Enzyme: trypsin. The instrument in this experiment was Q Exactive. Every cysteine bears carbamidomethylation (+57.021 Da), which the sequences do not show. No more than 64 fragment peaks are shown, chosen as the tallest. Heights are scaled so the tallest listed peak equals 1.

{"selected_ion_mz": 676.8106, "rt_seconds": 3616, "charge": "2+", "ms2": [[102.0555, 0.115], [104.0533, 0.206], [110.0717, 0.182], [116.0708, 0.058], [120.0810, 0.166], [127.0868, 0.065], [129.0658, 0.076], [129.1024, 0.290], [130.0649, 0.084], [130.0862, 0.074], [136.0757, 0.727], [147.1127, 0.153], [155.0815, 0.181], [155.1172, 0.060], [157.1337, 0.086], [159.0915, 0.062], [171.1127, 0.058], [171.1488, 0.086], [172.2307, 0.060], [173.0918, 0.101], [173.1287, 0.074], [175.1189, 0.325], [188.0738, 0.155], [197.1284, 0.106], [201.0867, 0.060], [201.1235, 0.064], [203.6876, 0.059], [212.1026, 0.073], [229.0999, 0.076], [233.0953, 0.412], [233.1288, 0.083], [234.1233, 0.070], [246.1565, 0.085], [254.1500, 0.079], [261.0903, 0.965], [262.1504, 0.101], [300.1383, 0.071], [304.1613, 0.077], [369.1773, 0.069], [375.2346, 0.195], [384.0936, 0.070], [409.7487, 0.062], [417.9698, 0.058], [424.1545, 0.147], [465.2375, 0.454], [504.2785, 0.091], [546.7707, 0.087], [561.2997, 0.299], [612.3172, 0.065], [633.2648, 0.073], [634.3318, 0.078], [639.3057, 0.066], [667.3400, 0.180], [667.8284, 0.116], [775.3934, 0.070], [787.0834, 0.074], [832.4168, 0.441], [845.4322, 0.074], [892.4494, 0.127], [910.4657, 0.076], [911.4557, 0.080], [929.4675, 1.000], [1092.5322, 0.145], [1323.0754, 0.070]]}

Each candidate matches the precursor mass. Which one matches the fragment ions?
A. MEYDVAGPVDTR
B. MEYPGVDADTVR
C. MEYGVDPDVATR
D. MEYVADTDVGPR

MEYPGVDADTVR, choice B.

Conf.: near certain, 99%
Assignments: y9 at 929.47, b2 at 261.09, immonium Y at 136.08, y9(2+) at 465.24, y8 at 832.42, a2 at 233.10, y1 at 175.12, y5 at 561.30, immonium M at 104.05, y3 at 375.23, internal PG at 155.08, b3 at 424.15, y10 at 1092.53, immonium E at 102.06, y10(2+) at 546.77, y9-H2O at 911.46, internal PGV at 254.15, internal TV-CO at 173.13, y7 at 775.39, internal PGVD at 369.18, internal PG-CO at 127.09, internal TV at 201.12